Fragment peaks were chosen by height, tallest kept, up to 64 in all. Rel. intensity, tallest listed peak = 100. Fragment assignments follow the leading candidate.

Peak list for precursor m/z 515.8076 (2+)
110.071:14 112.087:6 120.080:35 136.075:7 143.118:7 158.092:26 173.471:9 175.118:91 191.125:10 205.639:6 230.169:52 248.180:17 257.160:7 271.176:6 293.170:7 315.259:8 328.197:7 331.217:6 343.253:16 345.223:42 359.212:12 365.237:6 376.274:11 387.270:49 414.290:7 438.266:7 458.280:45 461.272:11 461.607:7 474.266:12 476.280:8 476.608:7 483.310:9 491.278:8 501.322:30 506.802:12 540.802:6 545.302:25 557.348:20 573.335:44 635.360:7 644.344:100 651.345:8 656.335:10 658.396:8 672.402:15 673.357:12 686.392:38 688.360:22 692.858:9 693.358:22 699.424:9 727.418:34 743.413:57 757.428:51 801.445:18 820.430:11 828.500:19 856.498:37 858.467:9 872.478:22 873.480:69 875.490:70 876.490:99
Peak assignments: 112.087 -> R-NH3 immonium | 158.092 -> y1-NH3 | 175.118 -> y1 | 230.169 -> whole tag | 271.176 -> y2-NH3 | 315.259 -> a1 | 328.197 -> y3-NH3 | 343.253 -> b1 | 345.223 -> y3 | 458.280 -> b2 | 474.266 -> y4 | 506.802 -> prec-H2O^2 | 557.348 -> b3 | 573.335 -> y5 | 658.396 -> a4 | 686.392 -> b4 | 688.360 -> y6 | 743.413 -> b5 | 828.500 -> a6 | 856.498 -> b6
Proposed peptides:
  (tmt)-IDVEGLR [99%]
Formula: C42[13C]4H80N11[15N]O14
Error: -1.5 ppm
Share of listed intensity explained: 39%
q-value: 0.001
From protein: Ribosome production factor 2 homolog (HT_0061110, G0SF80)
Location: 176-182
Measured neutral mass: 1029.601 Da

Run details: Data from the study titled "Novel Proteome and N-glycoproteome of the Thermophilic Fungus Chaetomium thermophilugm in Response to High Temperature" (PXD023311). Species of origin: Thermochaetoides thermophila. Sample conditions: strain: CGMCC 3.17990; material: mycelium; medium: CCM medium; time: 3 days growth; temperature: 30, 50 and 55 °C mixed in one TMT set; fraction: 14. Digestion was done with trypsin. Measured on Q Exactive Plus (HCD).